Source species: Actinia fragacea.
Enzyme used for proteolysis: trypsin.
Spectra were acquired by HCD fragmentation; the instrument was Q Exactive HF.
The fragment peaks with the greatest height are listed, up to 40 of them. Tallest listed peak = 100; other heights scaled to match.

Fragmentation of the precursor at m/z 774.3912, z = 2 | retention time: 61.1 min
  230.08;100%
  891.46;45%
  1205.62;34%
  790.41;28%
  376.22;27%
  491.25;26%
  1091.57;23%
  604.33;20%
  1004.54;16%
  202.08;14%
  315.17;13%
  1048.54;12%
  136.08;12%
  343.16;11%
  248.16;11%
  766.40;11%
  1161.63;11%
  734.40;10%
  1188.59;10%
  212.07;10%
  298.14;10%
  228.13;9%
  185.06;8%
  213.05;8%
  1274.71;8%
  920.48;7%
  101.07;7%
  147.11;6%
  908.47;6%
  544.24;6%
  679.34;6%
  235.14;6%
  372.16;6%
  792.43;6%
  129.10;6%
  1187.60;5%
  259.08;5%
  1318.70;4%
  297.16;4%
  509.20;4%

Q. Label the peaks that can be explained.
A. y1 = 147.11 | y2 = 248.16 | y4 = 376.22 | y5 = 491.25 | y6 = 604.33 | y7 = 790.41 | y8 = 891.46 | y9 = 1004.54 | y10 = 1091.57 | y11 = 1205.62 | y12 = 1318.70 | b2 = 230.08 | b3 = 343.16 | b5 = 544.24 | y1-H2O = 129.10 | y11-H2O = 1187.60 | y11-NH3 = 1188.59 | b2-H2O = 212.07 | b2-NH3 = 213.05 | a2 = 202.08 | a3 = 315.17 | int. NI = 228.13

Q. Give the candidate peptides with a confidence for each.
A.
* DNINSLTWIDGATK (high)

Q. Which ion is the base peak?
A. The peak at m/z 230.08 is b2: the first 2 residues (DN), charge 1+.

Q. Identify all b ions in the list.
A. b2, b3 and b5.

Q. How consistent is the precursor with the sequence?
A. With a calculated m/z of 774.3886, the error comes to +3.3 ppm.

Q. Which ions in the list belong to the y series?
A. y1, y2, y4, y5, y6, y7, y8, y9, y10, y11 and y12.